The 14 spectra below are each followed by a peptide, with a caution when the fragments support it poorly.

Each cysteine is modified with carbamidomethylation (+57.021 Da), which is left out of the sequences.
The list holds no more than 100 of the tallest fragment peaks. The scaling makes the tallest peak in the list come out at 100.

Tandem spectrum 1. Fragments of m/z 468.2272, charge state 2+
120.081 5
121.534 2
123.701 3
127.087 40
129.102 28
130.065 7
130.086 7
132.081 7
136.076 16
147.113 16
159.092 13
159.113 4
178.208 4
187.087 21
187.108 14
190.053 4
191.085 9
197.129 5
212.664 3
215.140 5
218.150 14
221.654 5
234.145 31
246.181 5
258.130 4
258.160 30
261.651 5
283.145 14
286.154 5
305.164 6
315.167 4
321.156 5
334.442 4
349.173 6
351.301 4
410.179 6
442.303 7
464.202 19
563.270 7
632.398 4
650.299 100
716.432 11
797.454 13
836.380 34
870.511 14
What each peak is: 147.113 (y1 +K), 234.145 (y2 +S), 349.173 (y3 +D), 464.202 (y4 +D), 563.270 (y5 +V), 650.299 (y6 +S), 836.380 (y7 +W), 286.154 (b2 +VW), 129.102 (y1-H2O), 130.086 (y1-NH3), 410.179 (y7-NH3 2+), 258.160 (a2), 159.113 (internal-SV-CO), 187.108 (internal-SV), 159.092 (imm. W)
Likeliest peptide: VWSVDDSK
Confidence: confident
Formula: C41H62N10O15
Calculated monoisotopic mass: 934.4396 Da
Intensity explained: 56%
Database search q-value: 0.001
Precursor neutral mass: 934.440 Da
Residues the ladder does not order: none

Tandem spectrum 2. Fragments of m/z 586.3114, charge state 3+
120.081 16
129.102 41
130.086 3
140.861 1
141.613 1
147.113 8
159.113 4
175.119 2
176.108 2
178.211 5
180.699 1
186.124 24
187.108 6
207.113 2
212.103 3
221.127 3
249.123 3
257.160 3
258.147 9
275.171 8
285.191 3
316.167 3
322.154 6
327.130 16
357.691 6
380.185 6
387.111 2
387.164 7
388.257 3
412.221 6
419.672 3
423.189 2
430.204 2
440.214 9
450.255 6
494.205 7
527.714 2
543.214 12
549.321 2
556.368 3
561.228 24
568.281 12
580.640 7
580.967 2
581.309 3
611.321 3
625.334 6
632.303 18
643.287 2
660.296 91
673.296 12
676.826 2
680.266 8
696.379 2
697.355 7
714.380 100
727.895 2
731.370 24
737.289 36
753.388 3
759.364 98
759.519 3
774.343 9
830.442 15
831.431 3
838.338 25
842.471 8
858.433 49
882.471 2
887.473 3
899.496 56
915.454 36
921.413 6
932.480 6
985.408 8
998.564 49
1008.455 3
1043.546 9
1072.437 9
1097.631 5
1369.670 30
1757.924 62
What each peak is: 147.113 (y1 +K), 275.171 (y2 +Q), 388.257 (y3 +I), 714.380 (y6 +PND), 357.691 (y6 2+), 842.471 (y7 +K), 899.496 (y8 +G), 450.255 (y8 2+), 998.564 (y9 +V), 1097.631 (y10 +V), 549.321 (y10 2+), 387.164 (b3 +RDD), 561.228 (b5 +SS), 660.296 (b6 +V), 759.364 (b7 +V), 380.185 (b7 2+), 858.433 (b8 +V), 915.454 (b9 +G), 1043.546 (b10 +K), 1369.670 (b13 +PND), 129.102 (y1-H2O), 130.086 (y1-NH3), 257.160 (y2-H2O), 258.147 (y2-NH3), 697.355 (y6-NH3), 882.471 (y8-NH3), 543.214 (b5-H2O), 676.826 (b13-NH3 2+), 632.303 (a6), 731.370 (a7), 830.442 (a8), 580.640 (p-NH3 3+), 159.113 (internal-SV-CO), 186.124 (internal-GK), 187.108 (internal-SV), 212.103 (internal-PN), 285.191 (internal-VGK), 327.130 (internal-PND), 440.214 (internal-PNDI)
Likeliest peptide: RDDSSVVVGKPNDIQK
Confidence: confident
Formula: C73H125N23O27
Calculated monoisotopic mass: 1755.9115 Da
Intensity explained: 73%
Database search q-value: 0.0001
Protein: Nuclear pore complex protein Nup153 (LOC113506133, A0A7E5WVF1)
Organism: Trichoplusia ni
Precursor neutral mass: 1755.912 Da
Residues the ladder does not order: R1-D3, P11-D13

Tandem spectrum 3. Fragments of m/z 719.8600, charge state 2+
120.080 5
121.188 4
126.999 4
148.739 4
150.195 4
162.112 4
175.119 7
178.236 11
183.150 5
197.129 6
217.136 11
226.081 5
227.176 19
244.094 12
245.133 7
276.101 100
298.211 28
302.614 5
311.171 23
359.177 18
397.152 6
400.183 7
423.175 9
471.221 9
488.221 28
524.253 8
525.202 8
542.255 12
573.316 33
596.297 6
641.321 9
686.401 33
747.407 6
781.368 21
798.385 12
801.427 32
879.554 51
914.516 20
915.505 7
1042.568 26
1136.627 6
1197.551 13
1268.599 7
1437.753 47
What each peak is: 175.119 (y1 +R), 573.316 (y5), 686.401 (y6 +I), 801.427 (y7 +D), 914.516 (y8 +L), 471.221 (internal-DIQN), 120.080 (imm. F)
Likeliest peptide: [-17.0265]-QEFHLDIQNGVR
Confidence: probable
Formula: C63H95N19O20
Calculated monoisotopic mass: 1437.7001 Da
Intensity explained: 20%
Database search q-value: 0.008
Precursor neutral mass: 1437.705 Da
Residues the ladder does not order: Q1-H4, Q8-V11

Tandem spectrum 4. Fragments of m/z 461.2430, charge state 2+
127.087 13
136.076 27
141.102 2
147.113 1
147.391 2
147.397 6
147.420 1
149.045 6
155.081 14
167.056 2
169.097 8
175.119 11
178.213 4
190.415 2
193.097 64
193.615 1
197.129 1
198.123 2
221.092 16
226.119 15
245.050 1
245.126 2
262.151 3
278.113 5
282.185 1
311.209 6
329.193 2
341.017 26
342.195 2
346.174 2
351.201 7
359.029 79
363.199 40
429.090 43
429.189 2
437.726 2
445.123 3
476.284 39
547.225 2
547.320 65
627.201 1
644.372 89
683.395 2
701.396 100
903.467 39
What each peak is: 175.119 (y1 +R), 262.151 (y2 +S), 363.199 (y3 +T), 476.284 (y4 +I), 547.320 (y5 +A), 644.372 (y6 +P), 701.396 (y7 +G), 351.201 (y7 2+), 221.092 (b2 +GY), 278.113 (b3 +G), 245.126 (y2-NH3), 346.174 (y3-NH3), 342.195 (y7-H2O 2+), 193.097 (a2), 127.087 (internal-GP-CO), 141.102 (internal-PA-CO), 155.081 (internal-GP), 169.097 (internal-PA), 226.119 (internal-GPA), 136.076 (imm. Y)
Likeliest peptide: GYGPAITSR
Confidence: confident
Formula: C40H64N12O13
Calculated monoisotopic mass: 920.4716 Da
Intensity explained: 69%
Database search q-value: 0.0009
Protein: Prolactin regulatory element-binding protein (LOC113501550, A0A7E5WDP1)
Organism: Trichoplusia ni
Precursor neutral mass: 920.471 Da
Residues the ladder does not order: G1-Y2

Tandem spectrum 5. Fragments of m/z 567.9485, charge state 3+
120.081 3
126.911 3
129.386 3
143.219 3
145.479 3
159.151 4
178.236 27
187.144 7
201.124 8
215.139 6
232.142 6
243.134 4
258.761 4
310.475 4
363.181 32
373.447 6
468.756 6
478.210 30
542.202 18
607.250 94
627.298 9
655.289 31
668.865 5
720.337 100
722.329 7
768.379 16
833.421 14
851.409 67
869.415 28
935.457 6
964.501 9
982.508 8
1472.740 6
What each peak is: 232.142 (y2 +GR), 363.181 (y3 +M), 478.210 (y4 +D), 607.250 (y5 +E), 720.337 (y6 +L), 833.421 (y7 +I), 542.202 (b5), 655.289 (b6 +I), 768.379 (b7 +L), 869.415 (b8 +T), 982.508 (b9 +I), 851.409 (b8-H2O), 964.501 (b9-H2O), 627.298 (a6), 187.144 (internal-LT-CO), 215.139 (internal-LT), 243.134 (internal-LE)
Likeliest peptide: MSHEGILTILEDMGR
Confidence: confident
Formula: C71H120N20O24S2
Calculated monoisotopic mass: 1700.8226 Da
Intensity explained: 83%
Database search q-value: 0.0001
Protein: Vacuolar protein-sorting-associated protein 25 (LOC113501516, A0A7E5WCQ0)
Organism: Trichoplusia ni
Precursor neutral mass: 1700.824 Da
Residues the ladder does not order: M1-G5, G14-R15

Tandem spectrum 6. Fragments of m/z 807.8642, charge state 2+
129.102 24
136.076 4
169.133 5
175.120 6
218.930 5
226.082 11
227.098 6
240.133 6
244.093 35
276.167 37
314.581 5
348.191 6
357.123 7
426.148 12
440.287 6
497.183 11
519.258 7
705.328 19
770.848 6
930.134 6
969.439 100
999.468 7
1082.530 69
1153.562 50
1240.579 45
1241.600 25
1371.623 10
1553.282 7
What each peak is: 175.120 (y1 +R), 276.167 (y2 +T), 519.258 (y4 +QD), 705.328 (y5 +W), 969.439 (y7 +YT), 1082.530 (y8 +L), 1153.562 (y9 +A), 1240.579 (y10 +S), 1371.623 (y11 +M), 244.093 (b2 +EN), 226.082 (b2-H2O), 357.123 (b3-H2O), 348.191 (internal-ALY), 136.076 (imm. Y)
Likeliest peptide: ENMSALYTWQDTR
Confidence: confident
Formula: C69H103N19O24S
Calculated monoisotopic mass: 1613.7144 Da
Intensity explained: 75%
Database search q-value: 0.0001
Precursor neutral mass: 1613.714 Da
Residues the ladder does not order: E1-N2, Y7-T8, Q10-D11

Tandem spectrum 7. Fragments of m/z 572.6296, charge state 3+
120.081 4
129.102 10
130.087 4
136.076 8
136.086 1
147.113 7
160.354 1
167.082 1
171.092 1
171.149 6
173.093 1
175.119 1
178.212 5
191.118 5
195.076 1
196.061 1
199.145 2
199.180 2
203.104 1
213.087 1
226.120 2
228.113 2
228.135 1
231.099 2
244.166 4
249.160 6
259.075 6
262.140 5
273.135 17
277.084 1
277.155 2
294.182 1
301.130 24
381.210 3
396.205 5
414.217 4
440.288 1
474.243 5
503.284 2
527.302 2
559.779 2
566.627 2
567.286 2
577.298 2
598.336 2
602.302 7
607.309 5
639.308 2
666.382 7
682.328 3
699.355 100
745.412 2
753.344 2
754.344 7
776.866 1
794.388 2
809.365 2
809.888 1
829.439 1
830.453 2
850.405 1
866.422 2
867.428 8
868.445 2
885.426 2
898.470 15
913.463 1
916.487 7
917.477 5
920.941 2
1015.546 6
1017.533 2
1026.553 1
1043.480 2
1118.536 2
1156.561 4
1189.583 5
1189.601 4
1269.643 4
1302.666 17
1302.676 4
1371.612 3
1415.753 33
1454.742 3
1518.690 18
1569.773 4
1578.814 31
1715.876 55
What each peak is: 147.113 (y1 +K), 262.140 (y2 +D), 503.284 (y4 +LQ), 1118.536 (y9), 559.779 (y9 2+), 1189.583 (y10 +A), 1302.666 (y11 +L), 1415.753 (y12 +I), 1578.814 (y13 +Y), 301.130 (b2 +HY), 414.217 (b3 +I), 527.302 (b4 +L), 598.336 (b5 +A), 607.309 (b10 2+), 1454.742 (b12 +LQ), 1569.773 (b13 +D), 129.102 (y1-H2O), 130.087 (y1-NH3), 396.205 (b3-H2O), 273.135 (a2), 566.627 (p-H2O 3+), 1715.876 (p), 136.076 (imm. Y)
Likeliest peptide: HYILATQDRDLQDK
Confidence: confident
Formula: C74H118N22O25
Calculated monoisotopic mass: 1714.8638 Da
Intensity explained: 45%
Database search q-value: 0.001
Precursor neutral mass: 1714.867 Da
Residues the ladder does not order: T6-D10, L11-Q12

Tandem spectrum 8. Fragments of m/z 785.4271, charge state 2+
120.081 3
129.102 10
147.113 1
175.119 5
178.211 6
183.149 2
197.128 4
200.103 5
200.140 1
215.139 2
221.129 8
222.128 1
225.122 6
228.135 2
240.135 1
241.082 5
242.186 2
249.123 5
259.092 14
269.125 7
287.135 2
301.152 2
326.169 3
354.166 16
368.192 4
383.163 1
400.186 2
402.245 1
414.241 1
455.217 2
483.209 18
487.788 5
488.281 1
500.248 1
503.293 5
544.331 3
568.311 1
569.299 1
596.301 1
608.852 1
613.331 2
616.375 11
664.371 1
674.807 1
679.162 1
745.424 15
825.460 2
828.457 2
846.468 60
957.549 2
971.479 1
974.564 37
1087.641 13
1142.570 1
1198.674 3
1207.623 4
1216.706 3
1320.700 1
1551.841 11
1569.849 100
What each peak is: 175.119 (y1 +R), 402.245 (y3 +NL), 503.293 (y4 +T), 616.375 (y5 +L), 745.424 (y6 +E), 846.468 (y7 +T), 974.564 (y8 +K), 487.788 (y8 2+), 1087.641 (y9 +L), 544.331 (y9 2+), 1216.706 (y10 +E), 608.852 (y10 2+), 225.122 (b2 +[-17.0265]-QL), 354.166 (b3 +E), 483.209 (b4 +E), 596.301 (b5 +L), 828.457 (y7-H2O), 957.549 (y8-NH3), 1198.674 (y10-H2O), 664.371 (y11-H2O 2+), 197.128 (a2), 326.169 (a3), 455.217 (a4), 1569.849 (p), 200.140 (internal-NL-CO), 215.139 (internal-LT), 228.135 (internal-NL), 241.082 (internal-EE-H2O), 242.186 (internal-LK), 259.092 (internal-EE)
Likeliest peptide: [-17.0265]-QLEELKTELTNLR
Confidence: confident
Formula: C68H116N18O24
Calculated monoisotopic mass: 1568.8410 Da
Intensity explained: 79%
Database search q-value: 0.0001
Precursor neutral mass: 1568.840 Da
Residues the ladder does not order: Q1-L2, N11-L12

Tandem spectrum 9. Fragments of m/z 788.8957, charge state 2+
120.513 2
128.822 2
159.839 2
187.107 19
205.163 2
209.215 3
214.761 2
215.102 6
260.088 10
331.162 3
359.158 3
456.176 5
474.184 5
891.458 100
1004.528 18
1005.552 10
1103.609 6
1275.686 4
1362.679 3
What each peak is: 891.458 (y7), 1004.528 (y8 +L), 1103.609 (y9 +V), 1362.679 (y12 +SGD), 215.102 (b2 +DV), 359.158 (b4 +SG), 474.184 (b5 +D), 456.176 (b5-H2O), 187.107 (a2), 331.162 (a4), 260.088 (internal-SGD)
Likeliest peptide: DVSGDVLPTFEELR
Confidence: probable
Formula: C69H109N17O25
Calculated monoisotopic mass: 1575.7781 Da
Intensity explained: 87%
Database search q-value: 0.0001
Protein: Beta-galactosidase (LOC113504558, A0A7E5WQU6)
Organism: Trichoplusia ni
Precursor neutral mass: 1575.777 Da
Residues the ladder does not order: D1-V2, S3-G4, P8-R14

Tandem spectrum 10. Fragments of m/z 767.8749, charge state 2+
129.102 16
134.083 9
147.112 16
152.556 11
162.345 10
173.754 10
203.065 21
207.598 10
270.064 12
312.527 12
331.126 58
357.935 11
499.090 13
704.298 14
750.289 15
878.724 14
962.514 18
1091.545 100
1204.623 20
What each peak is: 147.112 (y1 +K), 962.514 (y8), 1091.545 (y9 +E), 1204.623 (y10 +L), 203.065 (b2 +SD), 331.126 (b3 +Q), 129.102 (y1-H2O)
Likeliest peptide: SDQLEQDIMQSLK
Confidence: likely
Also possible: SDQLEQDLMQSLK, unlikely
The sequence fits with Ile and with Leu.
Precursor neutral mass: 1533.735 Da

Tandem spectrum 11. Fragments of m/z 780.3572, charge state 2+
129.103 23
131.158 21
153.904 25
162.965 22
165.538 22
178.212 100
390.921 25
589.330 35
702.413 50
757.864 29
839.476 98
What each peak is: 589.330 (y5), 702.413 (y6 +L), 839.476 (y7 +H)
Likeliest peptide: DDMETEHLATLER
Confidence: probable
Formula: C63H102N18O26S
Calculated monoisotopic mass: 1558.6933 Da
Intensity explained: 41%
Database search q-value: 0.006
Precursor neutral mass: 1558.700 Da
Residues the ladder does not order: D1-E6, A9-R13

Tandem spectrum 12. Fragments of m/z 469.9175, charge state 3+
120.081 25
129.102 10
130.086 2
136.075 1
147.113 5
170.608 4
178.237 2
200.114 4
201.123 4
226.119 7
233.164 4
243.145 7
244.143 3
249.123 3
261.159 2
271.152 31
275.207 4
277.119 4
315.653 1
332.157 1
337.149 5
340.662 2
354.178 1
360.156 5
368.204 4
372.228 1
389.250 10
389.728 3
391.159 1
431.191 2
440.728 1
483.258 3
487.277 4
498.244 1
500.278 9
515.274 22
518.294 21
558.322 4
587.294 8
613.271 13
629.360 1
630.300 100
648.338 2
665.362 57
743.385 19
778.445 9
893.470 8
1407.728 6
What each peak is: 147.113 (y1 +K), 778.445 (y6), 389.728 (y6 2+), 893.470 (y7 +D), 515.274 (b4), 630.300 (b5 +D), 315.653 (b5 2+), 129.102 (y1-H2O), 130.086 (y1-NH3), 500.278 (y4-H2O), 613.271 (b5-NH3), 233.164 (internal-FI-CO), 261.159 (internal-FI), 120.081 (imm. F)
Likeliest peptide: EKKEDFIELEK
Confidence: likely
Precursor neutral mass: 1406.731 Da

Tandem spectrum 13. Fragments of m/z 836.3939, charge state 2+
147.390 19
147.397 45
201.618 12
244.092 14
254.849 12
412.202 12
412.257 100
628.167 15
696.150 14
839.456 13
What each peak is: 412.257 (y4), 839.456 (y9), 244.092 (b3 +DGA)
Likeliest peptide: DGADAASSASGAADLPPAK
Confidence: possible
Precursor neutral mass: 1670.773 Da

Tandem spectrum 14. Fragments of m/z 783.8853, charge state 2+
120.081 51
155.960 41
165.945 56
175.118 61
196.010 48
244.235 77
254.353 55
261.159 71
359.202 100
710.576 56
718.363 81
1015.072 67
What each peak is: 175.118 (y1 +R), 359.202 (y3 +PS), 261.159 (b2 +LF), 718.363 (b6), 120.081 (imm. F)
Likeliest peptide: LFTDLQMLMDPSR
Confidence: probable
Formula: C68H111N17O21S2
Calculated monoisotopic mass: 1565.7582 Da
Intensity explained: 48%
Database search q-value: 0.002
Protein: Rap guanine nucleotide exchange factor 2 (LOC113504713, A0A7E5WQJ6)
Organism: Trichoplusia ni
Precursor neutral mass: 1565.756 Da
Residues the ladder does not order: L1-F2, T3-Q6, M7-D10, P11-S12

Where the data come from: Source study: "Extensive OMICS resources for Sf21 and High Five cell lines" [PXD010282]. Species listed for the study: Spodoptera frugiperda and Trichoplusia ni. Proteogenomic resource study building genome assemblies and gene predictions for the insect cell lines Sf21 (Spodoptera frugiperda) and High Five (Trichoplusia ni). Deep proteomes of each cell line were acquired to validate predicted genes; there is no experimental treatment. Enzyme used for proteolysis: trypsin. Charge deconvolution was applied to those fragments whose charge was readable.